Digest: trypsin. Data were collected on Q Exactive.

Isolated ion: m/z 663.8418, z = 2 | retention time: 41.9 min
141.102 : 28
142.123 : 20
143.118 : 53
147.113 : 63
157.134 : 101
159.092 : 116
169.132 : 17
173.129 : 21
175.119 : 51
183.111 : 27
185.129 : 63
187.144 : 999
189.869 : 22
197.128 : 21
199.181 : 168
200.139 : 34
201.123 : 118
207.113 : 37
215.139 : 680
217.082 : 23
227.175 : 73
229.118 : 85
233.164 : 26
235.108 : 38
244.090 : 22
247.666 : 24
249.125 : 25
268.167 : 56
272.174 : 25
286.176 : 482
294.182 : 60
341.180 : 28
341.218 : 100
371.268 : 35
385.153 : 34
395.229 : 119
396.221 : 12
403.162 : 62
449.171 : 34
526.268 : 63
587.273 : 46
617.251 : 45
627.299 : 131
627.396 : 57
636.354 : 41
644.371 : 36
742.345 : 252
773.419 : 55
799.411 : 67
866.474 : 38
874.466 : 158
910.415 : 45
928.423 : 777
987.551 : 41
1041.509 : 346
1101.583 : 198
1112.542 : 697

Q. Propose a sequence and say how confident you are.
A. TLAIWDTMTFK
Conf.: 0.99

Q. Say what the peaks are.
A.
a2: 187.144
y7: 928.423
y9: 1112.542
b2: 215.139
b3: 286.176
y8: 1041.509
y6: 742.345
y3: 395.229
Imm-W: 159.092
internal LA-CO: 157.134
y4: 526.268
internal LA: 185.129
y1: 147.113
internal WDT: 403.162
y2: 294.182
b3-H2O: 268.167
y7-H2O: 910.415
internal WDT-H2O: 385.153
internal DTMT: 449.171
internal TF: 249.125
internal DT: 217.082
b2-H2O: 197.128

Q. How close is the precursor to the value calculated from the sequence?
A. The calculated m/z is 663.8418, so the error is +0.1 ppm.